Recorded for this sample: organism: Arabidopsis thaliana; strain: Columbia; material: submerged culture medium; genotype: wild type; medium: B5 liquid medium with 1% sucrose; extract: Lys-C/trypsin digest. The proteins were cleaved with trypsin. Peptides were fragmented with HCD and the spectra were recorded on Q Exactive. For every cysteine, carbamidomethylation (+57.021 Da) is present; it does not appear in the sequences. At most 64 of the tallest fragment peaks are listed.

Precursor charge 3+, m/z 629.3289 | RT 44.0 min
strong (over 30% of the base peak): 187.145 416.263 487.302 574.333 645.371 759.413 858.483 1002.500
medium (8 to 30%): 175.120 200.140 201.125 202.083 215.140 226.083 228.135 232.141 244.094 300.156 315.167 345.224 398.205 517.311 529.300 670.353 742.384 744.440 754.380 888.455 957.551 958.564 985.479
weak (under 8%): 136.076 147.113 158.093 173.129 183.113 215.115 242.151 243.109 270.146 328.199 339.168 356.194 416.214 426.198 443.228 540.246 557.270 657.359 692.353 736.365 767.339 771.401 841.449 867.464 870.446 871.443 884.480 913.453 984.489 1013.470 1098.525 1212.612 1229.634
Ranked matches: {"TISNLQNINENASAALGR": "confident"}
Mods: none
Elemental formula: C77H132N26O29
Theoretical neutral mass: 1884.9654 Da
Share of listed intensity explained: 77%
Backbone bonds with an ion: 15 of 17
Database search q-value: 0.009
Protein match: Flagellin (fliC, Q884Y7)
Cleavage: one end was not made by the enzyme
Order not fixed by the main ion series: T1-I2, S3-N4
Peak annotations: [(158.093, "y1-NH3"), (173.129, "int(IS-CO)"), (175.120, "y1"), (183.113, "int(IS-H2O)"), (187.145, "a2"), (200.140, "int(NL-CO)"), (201.125, "int(IS)"), (202.083, "int(SN)"), (215.115, "y2-NH3"), (215.140, "b2"), (226.083, "int(NE-H2O)"), (228.135, "int(NL)"), (232.141, "y2"), (242.151, "int(LQ)"), (243.109, "int(QN)"), (244.094, "int(NE)"), (315.167, "int(ISN)"), (328.199, "y3-NH3"), (345.224, "y3"), (356.194, "int(NLQ)"), (398.205, "b4-H2O"), (416.214, "b4"), (416.263, "y4"), (443.228, "int(SNLQ)"), (487.302, "y5"), (529.300, "b5"), (574.333, "y6"), (645.371, "y7"), (657.359, "b6"), (742.384, "y8-NH3"), (754.380, "b7-NH3"), (759.413, "y8"), (771.401, "b7"), (867.464, "b8-NH3"), (870.446, "y9-H2O"), (884.480, "b8"), (888.455, "y9"), (984.489, "y10-H2O"), (985.479, "y10-NH3"), (1002.500, "y10"), (1212.612, "y12-NH3"), (1229.634, "y12")]